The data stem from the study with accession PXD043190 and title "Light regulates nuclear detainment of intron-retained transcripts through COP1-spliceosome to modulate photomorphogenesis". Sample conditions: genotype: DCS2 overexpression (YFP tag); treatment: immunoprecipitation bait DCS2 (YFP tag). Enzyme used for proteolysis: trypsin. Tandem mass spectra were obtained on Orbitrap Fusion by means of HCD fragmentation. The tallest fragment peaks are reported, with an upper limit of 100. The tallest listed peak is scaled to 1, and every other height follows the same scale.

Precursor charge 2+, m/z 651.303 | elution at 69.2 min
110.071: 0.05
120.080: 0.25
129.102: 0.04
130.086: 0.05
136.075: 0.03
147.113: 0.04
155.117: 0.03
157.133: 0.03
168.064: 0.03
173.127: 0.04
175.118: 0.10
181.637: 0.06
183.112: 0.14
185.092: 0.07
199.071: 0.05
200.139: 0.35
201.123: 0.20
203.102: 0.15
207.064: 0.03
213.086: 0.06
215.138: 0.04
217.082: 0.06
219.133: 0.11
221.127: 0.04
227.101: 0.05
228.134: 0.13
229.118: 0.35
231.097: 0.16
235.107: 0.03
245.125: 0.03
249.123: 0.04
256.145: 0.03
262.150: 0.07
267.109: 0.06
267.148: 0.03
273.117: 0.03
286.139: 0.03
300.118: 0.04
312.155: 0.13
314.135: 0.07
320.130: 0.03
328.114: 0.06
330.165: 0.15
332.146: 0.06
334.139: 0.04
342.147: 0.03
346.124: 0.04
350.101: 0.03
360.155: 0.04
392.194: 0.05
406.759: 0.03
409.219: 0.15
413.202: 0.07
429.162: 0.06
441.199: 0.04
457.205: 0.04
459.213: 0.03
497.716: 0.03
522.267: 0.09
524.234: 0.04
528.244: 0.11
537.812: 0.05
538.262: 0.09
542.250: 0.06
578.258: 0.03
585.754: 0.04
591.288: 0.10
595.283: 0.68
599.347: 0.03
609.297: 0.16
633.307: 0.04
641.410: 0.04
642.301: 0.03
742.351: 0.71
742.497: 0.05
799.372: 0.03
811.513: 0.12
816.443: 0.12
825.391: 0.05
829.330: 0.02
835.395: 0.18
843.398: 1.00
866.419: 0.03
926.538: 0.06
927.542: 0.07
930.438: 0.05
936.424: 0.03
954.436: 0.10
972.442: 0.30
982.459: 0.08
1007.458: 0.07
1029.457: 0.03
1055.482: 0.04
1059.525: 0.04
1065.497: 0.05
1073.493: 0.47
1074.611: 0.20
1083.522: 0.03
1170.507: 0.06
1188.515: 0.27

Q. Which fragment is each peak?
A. 175.118: y1 +R | 262.150: y2 +S | 409.219: y3 +F | 538.262: y4 +E | 595.283: y5 +G | 742.351: y6 +F | 843.398: y7 +T | 972.442: y8 +E | 1073.493: y9 +T | 1188.515: y10 +D | 229.118: b2 +LD | 330.165: b3 +T | 245.125: y2-NH3 | 392.194: y3-NH3 | 578.258: y5-NH3 | 825.391: y7-H2O | 413.202: y7-H2O^2+ | 954.436: y8-H2O | 1055.482: y9-H2O | 528.244: y9-H2O^2+ | 1170.507: y10-H2O | 585.754: y10-H2O^2+ | 312.155: b3-H2O | 441.199: b4-H2O | 542.250: b5-H2O | 201.123: a2 | 642.301: p-H2O^2+ | 199.071: internal DT-H2O | 203.102: internal TE-CO | 213.086: internal TE-H2O | 217.082: internal DT | 221.127: internal TF-CO | 231.097: internal TE | 235.107: internal FS | 249.123: internal TF | 314.135: internal TET-H2O | 328.114: internal DTE-H2O | 332.146: internal TET | 334.139: internal FGE | 346.124: internal DTE | 120.080: F immonium

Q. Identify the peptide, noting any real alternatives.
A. LDTETFGEFSR (confident, 99%)

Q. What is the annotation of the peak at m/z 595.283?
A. m/z 595.283 is identified as y5, representing the last 5 residues (GEFSR), charge 1+.

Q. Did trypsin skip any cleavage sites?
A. No missed sites.